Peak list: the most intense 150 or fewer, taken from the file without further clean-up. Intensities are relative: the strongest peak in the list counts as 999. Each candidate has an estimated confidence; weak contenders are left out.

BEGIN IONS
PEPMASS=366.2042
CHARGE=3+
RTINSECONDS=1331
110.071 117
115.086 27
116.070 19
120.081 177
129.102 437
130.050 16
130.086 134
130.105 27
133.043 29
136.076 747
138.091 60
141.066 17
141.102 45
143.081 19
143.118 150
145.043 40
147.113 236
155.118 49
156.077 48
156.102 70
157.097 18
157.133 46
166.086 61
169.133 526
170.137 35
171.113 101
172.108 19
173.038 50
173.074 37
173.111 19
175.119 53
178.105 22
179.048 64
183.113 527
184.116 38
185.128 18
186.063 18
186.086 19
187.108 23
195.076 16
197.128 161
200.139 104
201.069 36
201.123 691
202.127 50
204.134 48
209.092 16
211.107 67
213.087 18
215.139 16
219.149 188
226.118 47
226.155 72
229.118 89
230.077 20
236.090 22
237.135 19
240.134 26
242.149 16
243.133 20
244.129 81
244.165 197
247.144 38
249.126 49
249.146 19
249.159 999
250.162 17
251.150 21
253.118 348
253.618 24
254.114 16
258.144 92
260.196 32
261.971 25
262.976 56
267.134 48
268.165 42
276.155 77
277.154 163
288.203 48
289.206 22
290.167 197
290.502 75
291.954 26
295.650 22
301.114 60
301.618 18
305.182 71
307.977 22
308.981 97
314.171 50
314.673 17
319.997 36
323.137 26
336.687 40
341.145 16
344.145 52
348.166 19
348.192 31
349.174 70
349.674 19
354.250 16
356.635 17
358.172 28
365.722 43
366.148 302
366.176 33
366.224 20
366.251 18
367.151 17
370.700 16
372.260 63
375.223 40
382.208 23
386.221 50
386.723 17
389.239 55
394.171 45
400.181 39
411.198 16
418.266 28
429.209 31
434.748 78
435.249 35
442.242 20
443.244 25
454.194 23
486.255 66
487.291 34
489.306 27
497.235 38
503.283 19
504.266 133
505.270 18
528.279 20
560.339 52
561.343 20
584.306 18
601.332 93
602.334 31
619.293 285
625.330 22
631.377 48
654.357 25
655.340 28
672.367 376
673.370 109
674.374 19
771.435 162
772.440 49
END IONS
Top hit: EVPVANDKPK
Posterior probability: 99%
Monoisotopic mass: 1095.5924 Da
Backbone bonds with an ion: 8 of 9
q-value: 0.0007
Source protein: Transporter (SLC6A1, A0AAF6DMF8)
Peptide ends: one end was not made by the enzyme
Order taken from the database: E1-V2
Fragment ions: [(147.113, "y1"), (244.165, "y2"), (372.260, "y3"), (487.291, "y4"), (601.332, "y5"), (672.367, "y6"), (336.687, "y6++"), (771.435, "y7"), (386.221, "y7++"), (434.748, "y8++"), (290.167, "y8+++"), (229.118, "b2"), (129.102, "y1-H2O"), (130.086, "y1-NH3"), (226.155, "y2-H2O"), (354.250, "y3-H2O"), (584.306, "y5-NH3"), (654.357, "y6-H2O"), (655.340, "y6-NH3"), (211.107, "b2-H2O"), (201.123, "a2"), (268.165, "internal-PVA"), (301.114, "internal-AND"), (358.172, "internal-NDK"), (382.208, "internal-PVAN"), (400.181, "internal-VAND"), (429.209, "internal-ANDK"), (497.235, "internal-PVAND"), (625.330, "internal-PVANDK"), (130.105, "y1-H2O isotope"), (202.127, "a2 isotope"), (290.502, "y8+++ isotope"), (386.723, "y7++ isotope"), (435.249, "y8++ isotope"), (602.334, "y5 isotope"), (673.370, "y6 isotope"), (674.374, "y6 2nd isotope"), (772.440, "y7 isotope")]

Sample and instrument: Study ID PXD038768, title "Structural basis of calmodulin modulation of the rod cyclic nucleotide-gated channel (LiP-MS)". In terms of species, the sample is from Bos taurus. Conditions of this sample: material: rod outer segment membranes. The digesting enzyme was trypsin. Fragmentation by HCD; spectra measured on Orbitrap Exploris 480.